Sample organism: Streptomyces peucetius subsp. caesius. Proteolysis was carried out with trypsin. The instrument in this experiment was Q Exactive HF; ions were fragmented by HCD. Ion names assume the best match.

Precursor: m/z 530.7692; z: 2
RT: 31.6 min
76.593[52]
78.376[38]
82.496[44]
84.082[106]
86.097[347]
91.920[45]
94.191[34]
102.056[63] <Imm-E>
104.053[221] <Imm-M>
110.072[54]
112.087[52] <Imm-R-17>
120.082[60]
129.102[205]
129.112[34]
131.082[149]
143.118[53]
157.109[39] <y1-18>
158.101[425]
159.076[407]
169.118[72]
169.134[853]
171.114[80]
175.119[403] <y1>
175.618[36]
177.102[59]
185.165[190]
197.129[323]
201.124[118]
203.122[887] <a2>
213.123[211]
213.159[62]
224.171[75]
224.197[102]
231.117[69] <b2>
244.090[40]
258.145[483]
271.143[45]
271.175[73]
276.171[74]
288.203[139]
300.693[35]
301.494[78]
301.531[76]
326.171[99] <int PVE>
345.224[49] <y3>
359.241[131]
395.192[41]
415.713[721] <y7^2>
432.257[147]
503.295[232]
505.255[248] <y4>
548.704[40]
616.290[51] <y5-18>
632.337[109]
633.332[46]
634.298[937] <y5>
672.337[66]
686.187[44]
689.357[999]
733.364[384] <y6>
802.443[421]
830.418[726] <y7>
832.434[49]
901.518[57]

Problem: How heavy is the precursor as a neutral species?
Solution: Mass (neutral) 1059.524 Da, computed as (m/z − 1.00728) × 2.

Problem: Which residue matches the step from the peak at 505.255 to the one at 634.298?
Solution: The gap amounts to 129.043; the matching residue is glutamate (E) at residue mass 129.043.

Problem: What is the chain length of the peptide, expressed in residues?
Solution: 9 amino acid residues.

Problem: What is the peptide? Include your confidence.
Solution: MVPVEC[+57.0215]VAR [confident]
Probable co-eluting peptide: SAVIGEAGSLR (2+), giving 159.076 (b2) | 258.145 (b3) | 288.203 (y2) | 432.257 (y4) | 503.295 (y5) | 632.337 (y6) | 689.357 (y7) | 802.443 (y8)